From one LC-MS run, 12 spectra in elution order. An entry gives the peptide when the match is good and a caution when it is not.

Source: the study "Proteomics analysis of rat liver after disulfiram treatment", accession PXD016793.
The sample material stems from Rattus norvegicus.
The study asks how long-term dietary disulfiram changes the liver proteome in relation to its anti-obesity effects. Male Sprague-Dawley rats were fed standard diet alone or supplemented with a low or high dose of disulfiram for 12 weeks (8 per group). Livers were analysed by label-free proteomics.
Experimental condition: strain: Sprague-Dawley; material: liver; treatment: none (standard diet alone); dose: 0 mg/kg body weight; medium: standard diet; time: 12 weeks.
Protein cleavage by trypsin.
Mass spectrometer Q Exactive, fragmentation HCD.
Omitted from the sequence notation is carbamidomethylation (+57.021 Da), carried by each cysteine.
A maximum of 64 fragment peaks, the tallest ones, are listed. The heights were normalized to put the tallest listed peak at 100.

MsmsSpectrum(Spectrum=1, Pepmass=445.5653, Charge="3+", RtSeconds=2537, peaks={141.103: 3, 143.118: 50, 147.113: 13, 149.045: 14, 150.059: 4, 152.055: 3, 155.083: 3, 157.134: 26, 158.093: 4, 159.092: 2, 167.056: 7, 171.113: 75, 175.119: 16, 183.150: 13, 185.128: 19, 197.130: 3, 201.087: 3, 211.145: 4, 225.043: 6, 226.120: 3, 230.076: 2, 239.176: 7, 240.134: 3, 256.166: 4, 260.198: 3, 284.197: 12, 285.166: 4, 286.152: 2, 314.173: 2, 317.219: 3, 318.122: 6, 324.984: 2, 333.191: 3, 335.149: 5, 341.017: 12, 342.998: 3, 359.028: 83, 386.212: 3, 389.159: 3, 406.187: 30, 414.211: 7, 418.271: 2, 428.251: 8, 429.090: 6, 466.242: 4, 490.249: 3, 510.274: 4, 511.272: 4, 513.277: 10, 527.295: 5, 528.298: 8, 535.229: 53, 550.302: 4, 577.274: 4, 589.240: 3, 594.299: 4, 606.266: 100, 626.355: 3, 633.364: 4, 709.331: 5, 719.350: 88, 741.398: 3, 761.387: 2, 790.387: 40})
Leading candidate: RQEVLDQYQR (90%)
Theoretical neutral mass: 1333.6739 Da
Matched intensity: 8%
Protein's organism: Rattus norvegicus
Matched peaks:
  158.093 y1-NH3
  175.119 y1
  285.166 b2
  286.152 y2-NH3
  386.212 a3
  414.211 b3
  466.242 y3
  513.277 b4
  577.274 y4-NH3
  594.299 y4
  626.355 b5
  709.331 y5
  741.398 b6

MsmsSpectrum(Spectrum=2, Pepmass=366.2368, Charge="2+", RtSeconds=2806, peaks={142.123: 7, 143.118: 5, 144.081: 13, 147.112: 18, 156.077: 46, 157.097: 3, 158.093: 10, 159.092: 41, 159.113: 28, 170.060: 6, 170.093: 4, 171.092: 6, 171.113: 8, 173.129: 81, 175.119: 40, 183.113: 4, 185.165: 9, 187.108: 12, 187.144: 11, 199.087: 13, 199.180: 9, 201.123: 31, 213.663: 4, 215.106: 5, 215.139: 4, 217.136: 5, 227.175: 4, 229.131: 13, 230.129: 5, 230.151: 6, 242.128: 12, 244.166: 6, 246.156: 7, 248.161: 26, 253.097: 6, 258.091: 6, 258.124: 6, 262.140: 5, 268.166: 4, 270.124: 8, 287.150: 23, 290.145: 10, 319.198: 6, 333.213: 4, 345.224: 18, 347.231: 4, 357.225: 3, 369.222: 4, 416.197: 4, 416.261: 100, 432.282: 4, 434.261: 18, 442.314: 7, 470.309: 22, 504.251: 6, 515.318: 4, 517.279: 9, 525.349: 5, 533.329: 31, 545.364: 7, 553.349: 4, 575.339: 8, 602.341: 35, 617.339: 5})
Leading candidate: SVIIATK (90%)
Theoretical neutral mass: 730.4589 Da
Matched intensity: 12%
Protein's organism: Rattus norvegicus
Matched peaks:
  147.112 y1
  159.113 a2
  187.108 b2
  230.151 y2-H2O
  248.161 y2
  319.198 y3
  432.282 y4
  545.364 y5

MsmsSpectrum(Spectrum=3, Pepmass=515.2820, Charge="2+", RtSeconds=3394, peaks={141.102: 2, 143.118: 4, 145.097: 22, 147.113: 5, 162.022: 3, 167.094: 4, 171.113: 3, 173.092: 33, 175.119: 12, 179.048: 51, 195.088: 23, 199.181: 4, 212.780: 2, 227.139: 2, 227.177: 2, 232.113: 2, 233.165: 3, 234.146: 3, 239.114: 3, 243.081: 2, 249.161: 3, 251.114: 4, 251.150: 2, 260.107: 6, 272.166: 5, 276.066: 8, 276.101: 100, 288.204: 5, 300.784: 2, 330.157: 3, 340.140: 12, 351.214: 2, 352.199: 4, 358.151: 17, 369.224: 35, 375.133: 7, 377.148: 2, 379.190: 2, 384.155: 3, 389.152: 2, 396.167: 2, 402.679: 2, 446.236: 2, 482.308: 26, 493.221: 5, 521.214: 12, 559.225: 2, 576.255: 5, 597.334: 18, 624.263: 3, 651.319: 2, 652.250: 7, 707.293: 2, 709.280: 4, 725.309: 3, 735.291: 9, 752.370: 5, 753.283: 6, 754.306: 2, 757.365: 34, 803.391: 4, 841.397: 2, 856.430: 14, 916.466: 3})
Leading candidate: LLEQEEIR (60%); else M(ox)AASRKPPR (5%); else something unlisted (35%)
More than one sequence is compatible with the scan.
Matched peaks for the leading candidate:
  175.119 y1
  199.181 a2
  227.177 b2
  288.204 y2
  803.391 y6
  916.466 y7
Probably co-isolated: TAVCDIPPR [z=2] - b2 173.092, y3 369.224, y4 482.308, y5 597.334, y6 757.365

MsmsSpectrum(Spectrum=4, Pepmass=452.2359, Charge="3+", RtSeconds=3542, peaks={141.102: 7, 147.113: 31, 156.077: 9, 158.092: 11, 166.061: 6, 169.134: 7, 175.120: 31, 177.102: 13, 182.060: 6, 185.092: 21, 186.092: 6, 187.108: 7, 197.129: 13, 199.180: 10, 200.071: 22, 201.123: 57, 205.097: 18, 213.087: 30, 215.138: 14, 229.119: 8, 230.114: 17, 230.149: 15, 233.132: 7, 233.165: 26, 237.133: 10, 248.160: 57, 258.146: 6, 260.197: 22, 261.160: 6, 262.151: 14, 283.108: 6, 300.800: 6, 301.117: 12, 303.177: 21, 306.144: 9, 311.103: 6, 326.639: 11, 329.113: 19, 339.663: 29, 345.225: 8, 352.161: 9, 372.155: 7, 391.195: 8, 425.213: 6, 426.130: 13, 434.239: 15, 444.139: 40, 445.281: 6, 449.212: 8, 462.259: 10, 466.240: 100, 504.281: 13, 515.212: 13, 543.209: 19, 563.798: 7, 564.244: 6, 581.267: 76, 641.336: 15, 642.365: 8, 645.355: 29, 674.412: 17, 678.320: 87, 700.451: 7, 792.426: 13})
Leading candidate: DLELDKHLESR (90%)
Theoretical neutral mass: 1353.6888 Da
Matched intensity: 14%
Protein's organism: Rattus norvegicus
Matched peaks:
  158.092 y1-NH3
  175.120 y1
  201.123 a2
  229.119 b2
  262.151 y2
  391.195 y3
  504.281 y4
  563.798 y9++
  641.336 y5

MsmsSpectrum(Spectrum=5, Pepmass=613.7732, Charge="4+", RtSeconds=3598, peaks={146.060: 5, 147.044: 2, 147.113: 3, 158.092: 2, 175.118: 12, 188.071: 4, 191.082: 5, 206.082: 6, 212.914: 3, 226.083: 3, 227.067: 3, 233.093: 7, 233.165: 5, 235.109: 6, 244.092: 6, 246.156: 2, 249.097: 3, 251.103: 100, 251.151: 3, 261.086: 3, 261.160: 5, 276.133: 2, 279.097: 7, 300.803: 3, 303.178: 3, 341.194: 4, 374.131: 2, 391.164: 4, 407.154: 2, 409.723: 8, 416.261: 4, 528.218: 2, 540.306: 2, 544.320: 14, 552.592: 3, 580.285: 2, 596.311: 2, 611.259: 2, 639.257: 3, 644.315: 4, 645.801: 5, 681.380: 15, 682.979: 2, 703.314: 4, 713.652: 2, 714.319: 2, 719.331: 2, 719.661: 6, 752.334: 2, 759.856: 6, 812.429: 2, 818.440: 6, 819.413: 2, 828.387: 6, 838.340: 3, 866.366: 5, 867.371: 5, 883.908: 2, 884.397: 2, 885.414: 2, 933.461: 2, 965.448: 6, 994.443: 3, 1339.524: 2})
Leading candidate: DYQDFQHLDNENDHHQLQR (99%)
Theoretical neutral mass: 2451.0588 Da
Matched intensity: 63%
Protein's organism: Rattus norvegicus
Matched peaks:
  158.092 y1-NH3
  175.118 y1
  244.092 internal QD
  251.103 a2
  251.151 internal HL
  261.086 b2-H2O
  276.133 internal FQ
  279.097 b2
  303.178 y2
  341.194 y5++
  391.164 internal QDF
  407.154 b3
  409.723 y6++
  416.261 y3
  528.218 internal DFQH
  544.320 y4
  552.592 y13+++
  645.801 y10++
  681.380 y5
  703.314 y11++
  759.856 y12++
  818.440 y6
  828.387 y13++
  883.908 y14-NH3++
  933.461 y7

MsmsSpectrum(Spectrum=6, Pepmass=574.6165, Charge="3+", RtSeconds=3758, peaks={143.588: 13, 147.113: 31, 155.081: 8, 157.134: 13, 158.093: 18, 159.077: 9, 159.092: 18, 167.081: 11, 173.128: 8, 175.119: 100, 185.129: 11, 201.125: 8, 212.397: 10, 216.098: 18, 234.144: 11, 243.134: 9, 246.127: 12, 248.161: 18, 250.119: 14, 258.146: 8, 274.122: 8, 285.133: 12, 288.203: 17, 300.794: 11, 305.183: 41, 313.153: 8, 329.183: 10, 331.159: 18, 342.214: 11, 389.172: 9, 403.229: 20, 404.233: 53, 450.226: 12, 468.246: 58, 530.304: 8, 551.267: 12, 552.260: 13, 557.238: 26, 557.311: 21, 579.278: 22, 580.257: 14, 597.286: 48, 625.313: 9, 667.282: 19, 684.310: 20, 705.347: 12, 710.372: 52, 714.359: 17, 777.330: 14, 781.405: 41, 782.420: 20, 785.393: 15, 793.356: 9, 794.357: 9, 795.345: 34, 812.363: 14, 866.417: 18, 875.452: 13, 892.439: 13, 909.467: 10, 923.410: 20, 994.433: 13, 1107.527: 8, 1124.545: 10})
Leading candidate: KGCPVTAAASDLTSESK (90%)
Theoretical neutral mass: 1720.8302 Da
Matched intensity: 11%
Protein's organism: Rattus norvegicus
Matched peaks:
  147.113 y1
  234.144 y2
  450.226 y4
  551.267 y5
  625.313 b6-H2O
  714.359 b7
  785.393 b8
  866.417 y8

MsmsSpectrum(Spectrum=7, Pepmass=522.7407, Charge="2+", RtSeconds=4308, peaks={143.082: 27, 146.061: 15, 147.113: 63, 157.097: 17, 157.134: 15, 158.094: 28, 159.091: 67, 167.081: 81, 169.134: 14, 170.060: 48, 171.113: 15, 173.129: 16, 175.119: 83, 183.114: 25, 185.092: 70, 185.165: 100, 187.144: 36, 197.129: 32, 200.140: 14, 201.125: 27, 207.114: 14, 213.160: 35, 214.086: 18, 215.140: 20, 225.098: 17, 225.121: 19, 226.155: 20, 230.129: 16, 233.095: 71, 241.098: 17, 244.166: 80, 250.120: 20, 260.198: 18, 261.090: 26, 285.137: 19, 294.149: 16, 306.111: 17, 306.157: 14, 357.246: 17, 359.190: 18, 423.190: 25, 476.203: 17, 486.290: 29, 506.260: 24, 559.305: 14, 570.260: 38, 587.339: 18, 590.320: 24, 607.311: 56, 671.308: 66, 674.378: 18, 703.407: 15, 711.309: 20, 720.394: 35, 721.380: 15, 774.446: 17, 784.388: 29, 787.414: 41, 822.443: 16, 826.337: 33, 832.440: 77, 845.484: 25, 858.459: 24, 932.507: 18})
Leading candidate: EMLTFM(ox)EK (99%)
Theoretical neutral mass: 1043.4668 Da
Matched intensity: 23%
Matched peaks:
  147.113 y1
  233.095 a2
  261.090 b2
  359.190 y3-CH4SO
  423.190 y3
  506.260 y4-CH4SO
  570.260 y4
  607.311 y5-CH4SO
  671.308 y5
  720.394 y6-CH4SO
  784.388 y6
Probably co-isolated: WAAETPELK [z=2] - y2 260.198, y4 486.290, y5 587.339, y7 787.414, y8 858.459

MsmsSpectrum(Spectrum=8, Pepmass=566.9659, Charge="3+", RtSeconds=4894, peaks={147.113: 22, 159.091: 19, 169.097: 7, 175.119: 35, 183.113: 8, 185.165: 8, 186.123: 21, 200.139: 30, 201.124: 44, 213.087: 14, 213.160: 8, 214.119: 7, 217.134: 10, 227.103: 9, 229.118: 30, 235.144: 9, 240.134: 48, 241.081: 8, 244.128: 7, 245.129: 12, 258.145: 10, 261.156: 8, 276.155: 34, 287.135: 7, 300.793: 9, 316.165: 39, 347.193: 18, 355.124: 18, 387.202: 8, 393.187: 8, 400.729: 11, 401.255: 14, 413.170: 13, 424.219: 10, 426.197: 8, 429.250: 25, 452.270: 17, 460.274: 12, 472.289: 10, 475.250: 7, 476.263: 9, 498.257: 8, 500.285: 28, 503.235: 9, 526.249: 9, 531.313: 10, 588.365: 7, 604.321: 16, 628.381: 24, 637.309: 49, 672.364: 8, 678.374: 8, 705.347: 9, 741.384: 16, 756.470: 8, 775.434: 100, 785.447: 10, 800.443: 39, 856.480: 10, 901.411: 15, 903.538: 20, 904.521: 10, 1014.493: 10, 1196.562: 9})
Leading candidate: HTGPPFYVPDAELKK (90%)
Theoretical neutral mass: 1697.8777 Da
Matched intensity: 13%
Matched peaks:
  147.113 y1
  393.187 b4
  400.729 y7++
  588.365 y5
  637.309 b6
  800.443 y7

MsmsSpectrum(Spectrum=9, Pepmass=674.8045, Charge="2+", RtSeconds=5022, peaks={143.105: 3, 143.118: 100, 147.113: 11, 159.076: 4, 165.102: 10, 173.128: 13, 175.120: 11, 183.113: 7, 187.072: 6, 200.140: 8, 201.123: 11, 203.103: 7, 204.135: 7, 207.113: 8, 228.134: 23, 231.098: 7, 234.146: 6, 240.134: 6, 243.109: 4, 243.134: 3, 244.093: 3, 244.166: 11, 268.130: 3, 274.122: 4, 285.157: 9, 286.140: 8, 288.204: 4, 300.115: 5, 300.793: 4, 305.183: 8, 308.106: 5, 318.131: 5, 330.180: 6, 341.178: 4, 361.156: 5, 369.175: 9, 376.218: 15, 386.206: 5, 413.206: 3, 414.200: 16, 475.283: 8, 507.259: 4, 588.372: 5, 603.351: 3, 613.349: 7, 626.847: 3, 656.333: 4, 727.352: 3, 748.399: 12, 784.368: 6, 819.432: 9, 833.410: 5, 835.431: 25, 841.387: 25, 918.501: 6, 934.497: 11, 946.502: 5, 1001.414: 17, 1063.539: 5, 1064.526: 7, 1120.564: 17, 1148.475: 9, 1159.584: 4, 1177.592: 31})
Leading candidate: LSFCGGGYCISK (99%)
Theoretical neutral mass: 1347.5951 Da
Matched intensity: 19%
Matched peaks:
  147.113 y1
  173.128 a2
  183.113 b2-H2O
  201.123 b2
  234.146 y2
  330.180 b3-H2O
  507.259 y4
  727.352 y6
  784.368 y7
  841.387 y8
  1001.414 y9
  1148.475 y10

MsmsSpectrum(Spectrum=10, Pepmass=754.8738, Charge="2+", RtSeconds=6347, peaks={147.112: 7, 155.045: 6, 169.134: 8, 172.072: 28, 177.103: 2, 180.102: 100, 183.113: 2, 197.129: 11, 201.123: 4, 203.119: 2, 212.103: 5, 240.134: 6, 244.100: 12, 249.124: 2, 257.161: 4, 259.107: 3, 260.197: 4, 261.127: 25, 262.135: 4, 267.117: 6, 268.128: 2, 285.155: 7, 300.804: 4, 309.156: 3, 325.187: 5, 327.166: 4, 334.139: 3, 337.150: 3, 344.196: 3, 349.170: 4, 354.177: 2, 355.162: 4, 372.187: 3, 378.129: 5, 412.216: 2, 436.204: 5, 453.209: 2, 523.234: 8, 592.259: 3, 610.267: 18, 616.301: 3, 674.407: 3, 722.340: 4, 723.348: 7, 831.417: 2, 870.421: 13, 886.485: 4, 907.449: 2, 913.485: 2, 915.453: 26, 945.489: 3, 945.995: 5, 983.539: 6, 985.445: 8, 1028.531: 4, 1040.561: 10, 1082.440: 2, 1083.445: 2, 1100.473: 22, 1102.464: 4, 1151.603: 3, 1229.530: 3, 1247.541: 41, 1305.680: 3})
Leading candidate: EFGFLPTTPSEQR (90%)
Theoretical neutral mass: 1507.7307 Da
Matched intensity: 8%
Protein's organism: Rattus norvegicus
Matched peaks:
  249.124 a2
  259.107 b2-H2O
  334.139 b3
  616.301 y5
  915.453 y8
  1028.531 y9

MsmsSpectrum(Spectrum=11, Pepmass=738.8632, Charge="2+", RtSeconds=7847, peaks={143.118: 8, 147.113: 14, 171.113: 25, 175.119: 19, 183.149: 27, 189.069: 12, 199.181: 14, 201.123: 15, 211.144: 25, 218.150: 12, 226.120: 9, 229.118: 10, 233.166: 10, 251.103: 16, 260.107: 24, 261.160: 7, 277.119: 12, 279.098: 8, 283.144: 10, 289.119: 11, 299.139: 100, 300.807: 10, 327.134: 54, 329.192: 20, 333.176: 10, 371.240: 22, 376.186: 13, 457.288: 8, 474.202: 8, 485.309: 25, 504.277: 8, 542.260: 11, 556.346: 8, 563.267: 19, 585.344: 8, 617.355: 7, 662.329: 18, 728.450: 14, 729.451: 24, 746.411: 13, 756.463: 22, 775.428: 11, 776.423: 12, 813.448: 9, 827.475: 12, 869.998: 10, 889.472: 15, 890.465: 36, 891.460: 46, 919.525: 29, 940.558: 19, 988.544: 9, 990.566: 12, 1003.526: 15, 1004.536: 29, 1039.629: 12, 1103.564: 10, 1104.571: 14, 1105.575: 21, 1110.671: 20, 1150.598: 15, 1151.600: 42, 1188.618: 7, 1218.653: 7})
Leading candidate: YYFLDIVTEDAK (90%)
Theoretical neutral mass: 1475.7184 Da
Matched intensity: 27%
Matched peaks:
  147.113 y1
  201.123 y2-NH3
  218.150 y2
  299.139 a2
  327.134 b2
  333.176 y3
  376.186 internal FLD
  474.202 b3
  563.267 y5
  662.329 y6
  775.428 y7
  1003.526 y9
  1150.598 y10

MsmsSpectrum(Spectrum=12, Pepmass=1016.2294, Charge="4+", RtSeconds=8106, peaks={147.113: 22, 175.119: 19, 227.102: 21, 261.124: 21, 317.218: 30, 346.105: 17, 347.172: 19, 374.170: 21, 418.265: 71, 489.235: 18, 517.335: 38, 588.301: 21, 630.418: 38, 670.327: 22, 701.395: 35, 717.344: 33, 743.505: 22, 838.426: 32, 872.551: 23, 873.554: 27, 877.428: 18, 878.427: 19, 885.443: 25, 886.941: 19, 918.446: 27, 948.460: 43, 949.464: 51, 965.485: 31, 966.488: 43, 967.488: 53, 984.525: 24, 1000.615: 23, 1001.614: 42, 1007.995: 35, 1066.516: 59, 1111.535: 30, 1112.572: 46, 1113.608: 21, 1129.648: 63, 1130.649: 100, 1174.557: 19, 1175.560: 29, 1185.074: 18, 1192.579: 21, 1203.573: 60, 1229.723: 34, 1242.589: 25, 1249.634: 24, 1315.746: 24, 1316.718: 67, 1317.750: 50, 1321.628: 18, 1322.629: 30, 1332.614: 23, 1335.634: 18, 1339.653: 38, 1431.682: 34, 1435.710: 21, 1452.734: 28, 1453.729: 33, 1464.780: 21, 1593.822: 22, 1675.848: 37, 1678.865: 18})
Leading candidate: NPQTHLKDPDM(ox)VWDFWSLCPESLHQVTFLFSDR (90%)
Theoretical neutral mass: 4060.8876 Da
Matched intensity: 19%
Protein's organism: Rattus norvegicus
Matched peaks:
  175.119 y1
  838.426 y14++
  885.443 y7
  918.446 y15++
  967.488 y8-NH3
  984.525 y8
  1111.535 y18++
  1112.572 y9
  1185.074 y19++
  1242.589 y20++
  1249.634 y10
  1335.634 y21++
  1675.848 y14
Probably co-isolated: QFAPIHAEAPEFIEM(ox)SVEQEILVTGIK [z=3] - y1 147.113, y3 317.218, b3 347.172, y4 418.265, y5 517.335, y6 630.418, y7 743.505, y8 872.551, b9 965.485, y10 1129.648, y12 1315.746